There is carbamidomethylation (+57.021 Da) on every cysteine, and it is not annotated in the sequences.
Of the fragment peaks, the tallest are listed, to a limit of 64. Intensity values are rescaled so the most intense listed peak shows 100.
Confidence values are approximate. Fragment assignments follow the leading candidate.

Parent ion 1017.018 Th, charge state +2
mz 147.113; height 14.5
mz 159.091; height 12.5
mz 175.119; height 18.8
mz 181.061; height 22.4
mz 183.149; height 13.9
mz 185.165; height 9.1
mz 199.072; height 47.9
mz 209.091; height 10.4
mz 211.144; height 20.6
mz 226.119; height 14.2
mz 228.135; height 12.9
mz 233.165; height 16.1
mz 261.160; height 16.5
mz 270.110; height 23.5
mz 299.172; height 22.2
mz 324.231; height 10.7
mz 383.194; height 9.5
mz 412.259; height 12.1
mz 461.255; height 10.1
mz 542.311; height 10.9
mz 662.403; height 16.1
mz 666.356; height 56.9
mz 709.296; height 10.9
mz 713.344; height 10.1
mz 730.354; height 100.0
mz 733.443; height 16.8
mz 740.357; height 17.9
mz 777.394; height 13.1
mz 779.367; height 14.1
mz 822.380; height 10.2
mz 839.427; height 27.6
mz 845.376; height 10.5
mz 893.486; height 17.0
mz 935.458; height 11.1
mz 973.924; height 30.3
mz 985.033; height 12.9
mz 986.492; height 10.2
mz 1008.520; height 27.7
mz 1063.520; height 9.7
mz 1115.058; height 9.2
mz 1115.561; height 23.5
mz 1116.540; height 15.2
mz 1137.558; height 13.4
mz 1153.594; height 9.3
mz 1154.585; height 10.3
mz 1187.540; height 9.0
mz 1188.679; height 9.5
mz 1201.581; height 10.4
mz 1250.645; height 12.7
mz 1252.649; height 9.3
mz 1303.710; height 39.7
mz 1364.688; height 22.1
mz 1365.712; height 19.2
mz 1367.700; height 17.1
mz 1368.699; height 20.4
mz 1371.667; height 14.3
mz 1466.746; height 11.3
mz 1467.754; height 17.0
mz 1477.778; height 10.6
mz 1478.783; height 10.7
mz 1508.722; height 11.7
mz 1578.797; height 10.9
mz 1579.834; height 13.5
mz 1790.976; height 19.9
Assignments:
ion	m/z
y1	147.113
y3	461.255
y6	730.354
y7	845.376
y10	1187.540
y12	1371.667
y13	1508.722
b2	228.135
b3	299.172
b4	412.259
b6	662.403
b7	733.443
b11	1188.679
b12	1303.710
y6-NH3	713.344
b17-NH3^2	935.458
parent-NH3^2	1008.520
internal DPG	270.110
immonium W	159.091
Leading candidate: LNALLHALNEVDPGDWQK, good
Chemical formula: C91H141N25O28 | Calculated mass: 2032.0378 Da | Intensity explained: 34% | From protein: Nucleolar pre-ribosomal-associated protein 1 (URB1, O60287) | Position in protein: 1415-1432

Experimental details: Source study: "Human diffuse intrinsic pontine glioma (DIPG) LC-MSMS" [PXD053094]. The origin of the sample is Homo sapiens. Recorded for this sample: material: anti-Flag immunoprecipitate from whole-cell lysate; extract: Flag affinity pull-down, SDS-PAGE gel bands. Proteolysis: trypsin. Mass spectrometer: Q Exactive HF. Fragmentation method: HCD.